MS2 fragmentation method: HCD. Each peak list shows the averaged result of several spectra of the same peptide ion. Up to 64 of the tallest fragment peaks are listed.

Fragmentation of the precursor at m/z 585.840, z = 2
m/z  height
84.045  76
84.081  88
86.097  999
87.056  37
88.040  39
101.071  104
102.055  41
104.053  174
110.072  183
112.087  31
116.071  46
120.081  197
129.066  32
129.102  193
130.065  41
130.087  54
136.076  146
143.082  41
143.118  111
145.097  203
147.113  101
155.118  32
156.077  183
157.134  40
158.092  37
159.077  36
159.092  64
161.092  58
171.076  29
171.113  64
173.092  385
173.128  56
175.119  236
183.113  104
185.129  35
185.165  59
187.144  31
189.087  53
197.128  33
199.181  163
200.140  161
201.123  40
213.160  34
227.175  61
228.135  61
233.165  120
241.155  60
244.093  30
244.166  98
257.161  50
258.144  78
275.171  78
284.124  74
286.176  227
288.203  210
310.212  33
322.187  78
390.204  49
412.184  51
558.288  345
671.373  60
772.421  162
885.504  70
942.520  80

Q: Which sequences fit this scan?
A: TALITLPADQK
Est. probability: 99%

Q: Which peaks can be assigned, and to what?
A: 86.097 = imm. L/I; 173.092 = b2; 558.288 = y5; 286.176 = b3; 145.097 = a2; 129.102 = y1-H2O; 199.181 = int(LI-CO); 772.421 = y7; 101.071 = imm. Q; 147.113 = y1; 84.081 = imm. K-NH3; 258.144 = y2-NH3; 275.171 = y2; 84.045 = imm. Q-NH3; 284.124 = int(PAD); 885.504 = y8; 227.175 = int(LI); 671.373 = y6; 130.087 = y1-NH3; 412.184 = int(PADQ); 257.161 = y2-H2O; 157.134 = int(AL-CO); 88.040 = imm. D; 185.129 = int(AL); 244.093 = int(DQ)

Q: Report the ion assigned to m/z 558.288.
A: The peak at m/z 558.288 is assigned to y5, which represents the last 5 residues (PADQK), charge 1+.

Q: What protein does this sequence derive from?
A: Probable L-ascorbate-6-phosphate lactonase UlaG (ulaG, P39300), residues 186 to 196.